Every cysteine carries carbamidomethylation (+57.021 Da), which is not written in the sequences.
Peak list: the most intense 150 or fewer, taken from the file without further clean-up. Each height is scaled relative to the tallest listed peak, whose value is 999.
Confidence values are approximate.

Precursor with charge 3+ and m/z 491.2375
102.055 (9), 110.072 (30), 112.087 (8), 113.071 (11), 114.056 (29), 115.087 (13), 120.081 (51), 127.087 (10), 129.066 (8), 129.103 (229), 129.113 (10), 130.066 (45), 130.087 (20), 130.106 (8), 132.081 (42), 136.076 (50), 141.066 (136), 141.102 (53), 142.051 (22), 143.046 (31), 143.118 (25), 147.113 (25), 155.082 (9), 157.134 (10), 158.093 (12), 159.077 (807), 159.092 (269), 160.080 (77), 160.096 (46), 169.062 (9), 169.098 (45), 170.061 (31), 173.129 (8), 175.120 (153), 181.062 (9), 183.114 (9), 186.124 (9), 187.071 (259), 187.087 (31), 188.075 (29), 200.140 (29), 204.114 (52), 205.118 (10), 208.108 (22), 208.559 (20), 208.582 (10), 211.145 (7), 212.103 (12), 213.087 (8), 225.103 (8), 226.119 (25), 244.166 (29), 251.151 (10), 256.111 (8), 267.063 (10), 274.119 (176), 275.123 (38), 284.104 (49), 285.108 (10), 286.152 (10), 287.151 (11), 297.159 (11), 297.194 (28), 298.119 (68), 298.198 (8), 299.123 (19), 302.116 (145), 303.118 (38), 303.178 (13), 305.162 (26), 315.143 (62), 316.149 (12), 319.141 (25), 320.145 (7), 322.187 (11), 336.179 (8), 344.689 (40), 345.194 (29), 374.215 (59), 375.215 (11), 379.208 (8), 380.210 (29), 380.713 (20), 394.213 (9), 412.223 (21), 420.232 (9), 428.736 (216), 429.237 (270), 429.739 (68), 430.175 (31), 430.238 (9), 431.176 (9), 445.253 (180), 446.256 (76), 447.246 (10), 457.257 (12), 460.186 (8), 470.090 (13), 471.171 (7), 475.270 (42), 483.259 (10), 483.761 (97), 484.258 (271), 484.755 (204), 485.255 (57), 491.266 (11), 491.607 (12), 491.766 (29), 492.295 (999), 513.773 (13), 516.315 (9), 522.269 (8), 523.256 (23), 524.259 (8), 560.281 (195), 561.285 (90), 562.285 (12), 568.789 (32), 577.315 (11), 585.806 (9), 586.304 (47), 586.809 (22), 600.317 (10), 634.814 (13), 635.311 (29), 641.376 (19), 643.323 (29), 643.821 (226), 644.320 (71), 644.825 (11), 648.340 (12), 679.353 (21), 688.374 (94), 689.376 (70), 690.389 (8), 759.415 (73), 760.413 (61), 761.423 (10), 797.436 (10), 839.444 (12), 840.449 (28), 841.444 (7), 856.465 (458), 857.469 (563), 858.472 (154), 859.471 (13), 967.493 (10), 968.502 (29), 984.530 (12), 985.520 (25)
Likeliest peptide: DADWQPAKDAAQR
Reliability: 99%
Modifications: none
Elemental formula: C62H94N20O22
Bonds covered: 11 of 12
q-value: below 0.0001
Annotated peaks:
y1	175.120
y2	303.178
y3	374.215
y4	445.253
y5	560.281
y6	688.374
y6^2+	344.689
y7	759.415
y7^2+	380.210
y8	856.465
y8^2+	428.736
y9	984.530
y10^2+	585.806
y11^2+	643.323
b2	187.071
y1-NH3	158.093
y2-NH3	286.152
y6-NH3^2+	336.179
y8-NH3	839.444
y9-NH3	967.493
y9-H2O^2+	483.761
y9-NH3^2+	484.258
b2-H2O	169.062
a2	159.077
internal PA-CO	141.102
internal PA	169.098
internal AK	200.140
internal QP	226.119
internal DW-CO	274.119
internal WQ-CO	287.151
internal QPA	297.159
internal PAK	297.194
internal DW	302.116
internal WQ	315.143
internal PAKD	412.223
internal DWQ	430.175
internal PAKDA	483.259
immonium R-NH3	112.087
immonium R	129.113
immonium W	159.092
a2 isotope	160.080
immonium W isotope	160.096
b2 isotope	188.075
internal DW-CO isotope	275.123
internal PAK isotope	298.198
internal DW isotope	303.118
internal WQ isotope	316.149
y6^2+ isotope	345.194
y3 isotope	375.215
y7^2+ isotope	380.713
internal DWQ isotope	431.176
y4 isotope	446.256
y9-NH3^2+ isotope	484.755
y9-NH3^2+ 2nd isotope	485.255
y5 isotope	561.285
y5 2nd isotope	562.285
y6 isotope	689.376
y7 isotope	760.413
y7 2nd isotope	761.423

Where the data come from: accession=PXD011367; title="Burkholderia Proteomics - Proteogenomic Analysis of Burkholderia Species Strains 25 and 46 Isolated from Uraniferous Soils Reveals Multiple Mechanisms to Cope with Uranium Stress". Organism of origin: Burkholderia sp. H5.7(2011). Cell pellets lysed in SDS buffer with freeze-thaw and bead beating; SDS-PAGE lanes cut into four sections, in-gel trypsin digestion; nanoLC C18 60 min gradient, Q Exactive HF data-dependent MS/MS; three technical replicates. Sample details: strain: SRS-46; genome: SAMN08567954; material: cells; treatment: uranyl nitrate; dose: 1000 µM uranium; time: 1 day; medium: 4 M medium with 0.04% yeast extract. Digest: trypsin.